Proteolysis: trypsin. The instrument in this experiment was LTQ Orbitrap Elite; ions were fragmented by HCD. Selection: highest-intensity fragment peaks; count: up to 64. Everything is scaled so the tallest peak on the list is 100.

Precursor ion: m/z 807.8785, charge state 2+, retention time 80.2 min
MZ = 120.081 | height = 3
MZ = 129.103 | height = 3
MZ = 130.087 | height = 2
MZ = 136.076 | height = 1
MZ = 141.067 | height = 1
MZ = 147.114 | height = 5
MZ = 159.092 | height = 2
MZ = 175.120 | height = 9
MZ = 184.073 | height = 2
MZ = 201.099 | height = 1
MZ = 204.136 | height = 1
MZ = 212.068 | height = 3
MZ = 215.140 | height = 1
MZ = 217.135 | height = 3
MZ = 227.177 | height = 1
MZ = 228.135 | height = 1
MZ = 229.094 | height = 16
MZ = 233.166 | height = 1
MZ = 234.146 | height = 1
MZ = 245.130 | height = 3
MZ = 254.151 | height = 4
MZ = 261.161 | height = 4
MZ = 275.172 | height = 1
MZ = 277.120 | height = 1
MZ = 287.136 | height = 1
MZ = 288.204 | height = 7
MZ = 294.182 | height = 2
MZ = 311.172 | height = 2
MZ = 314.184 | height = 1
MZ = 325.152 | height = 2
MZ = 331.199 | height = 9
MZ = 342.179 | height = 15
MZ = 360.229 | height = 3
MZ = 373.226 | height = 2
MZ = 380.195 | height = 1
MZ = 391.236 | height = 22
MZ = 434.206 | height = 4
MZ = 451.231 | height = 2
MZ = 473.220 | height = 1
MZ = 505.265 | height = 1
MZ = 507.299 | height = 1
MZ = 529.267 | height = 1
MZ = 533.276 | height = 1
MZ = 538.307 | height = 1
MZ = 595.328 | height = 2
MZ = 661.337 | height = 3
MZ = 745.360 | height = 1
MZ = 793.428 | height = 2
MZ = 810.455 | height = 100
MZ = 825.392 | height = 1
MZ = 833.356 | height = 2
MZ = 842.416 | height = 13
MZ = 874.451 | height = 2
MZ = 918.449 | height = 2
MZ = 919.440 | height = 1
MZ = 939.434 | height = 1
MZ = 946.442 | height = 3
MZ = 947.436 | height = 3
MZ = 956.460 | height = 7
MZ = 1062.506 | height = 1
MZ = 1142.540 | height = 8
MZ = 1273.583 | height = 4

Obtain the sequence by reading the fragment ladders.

In neutral form, the 2+ precursor at m/z 807.8785 has a mass of 1613.742 Da.

y fragments, read from the C-terminus, starting with one water and one proton (19.018):
y1 175.120: +156.102 = R
y2 288.204: +113.084 = L/I
y 745.360: +457.156 = an unresolved gap
y 842.416: +97.056 = P
y 956.460: +114.044 = N
y 1142.540: +186.080 = W
y 1273.583: +131.043 = M
Going from the last y ion to the whole peptide (MH+): 341.17 = an unresolved gap

Series: b; read from: N-terminus; start: a proton (1.007):
b2 229.094: +228.087 = possibly M + P, or N + N
b3 342.179: +113.085 = L/I
b4 473.220: +131.041 = M

So far the sequence reads <gap 228.087>LMWNP<gap 457.156>LR, with masses in place of the unread parts. Any L could be I.

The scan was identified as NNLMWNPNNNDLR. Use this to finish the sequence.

NN accounts for the 228.087 gap (calc. 228.086).
NNND accounts for the 457.156 gap (calc. 457.156).
Whole peptide: calculated 1613.737 Da, measured 1613.742.

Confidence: firm, 99%
Fragment matches: {"159.092": "W immonium", "175.120": "y1", "201.099": "a2", "212.068": "b2-NH3", "229.094": "b2", "288.204": "y2", "314.184": "a3", "325.152": "b3-NH3", "342.179": "b3", "473.220": "b4", "745.360": "y6", "825.392": "y7-NH3", "842.416": "y7", "939.434": "y8-NH3", "956.460": "y8", "1142.540": "y9", "1273.583": "y10"}